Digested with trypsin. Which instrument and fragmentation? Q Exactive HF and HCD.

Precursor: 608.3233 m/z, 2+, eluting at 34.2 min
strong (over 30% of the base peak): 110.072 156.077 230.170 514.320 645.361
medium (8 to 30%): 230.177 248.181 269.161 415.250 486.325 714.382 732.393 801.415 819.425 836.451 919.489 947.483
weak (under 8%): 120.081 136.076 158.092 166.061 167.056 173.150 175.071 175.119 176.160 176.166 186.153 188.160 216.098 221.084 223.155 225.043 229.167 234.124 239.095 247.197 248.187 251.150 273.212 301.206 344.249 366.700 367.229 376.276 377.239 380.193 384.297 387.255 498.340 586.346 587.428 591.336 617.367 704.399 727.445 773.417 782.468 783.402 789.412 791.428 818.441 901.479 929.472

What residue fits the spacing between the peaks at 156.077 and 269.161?
Gap of 113.084 observed, consistent with residue mass 113.084 for leucine or isoleucine (L/I).

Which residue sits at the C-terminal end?
Histidine, H.

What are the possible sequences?
[+229.1629]-ANVMSSQLH, high, 99%

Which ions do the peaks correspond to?
110.072 imm H, 156.077 y1, 175.071 int(SS), 216.098 int(SQ), 230.170 tag ion, 251.150 y2-H2O, 269.161 y2, 273.212 a1, 301.206 b1, 380.193 y3-NH3, 387.255 a2, 415.250 b2, 486.325 a3, 514.320 b3, 617.367 a4, 645.361 b4, 704.399 a5, 714.382 b5-H2O, 732.393 b5, 791.428 a6, 801.415 b6-H2O, 819.425 b6, 919.489 a7, 929.472 b7-H2O, 947.483 b7

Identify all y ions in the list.
y1 and y2.

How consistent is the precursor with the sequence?
The m/z calculates to 608.3213, so the error is +3.3 ppm.

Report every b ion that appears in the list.
b1, b2, b3, b4, b5, b6 and b7.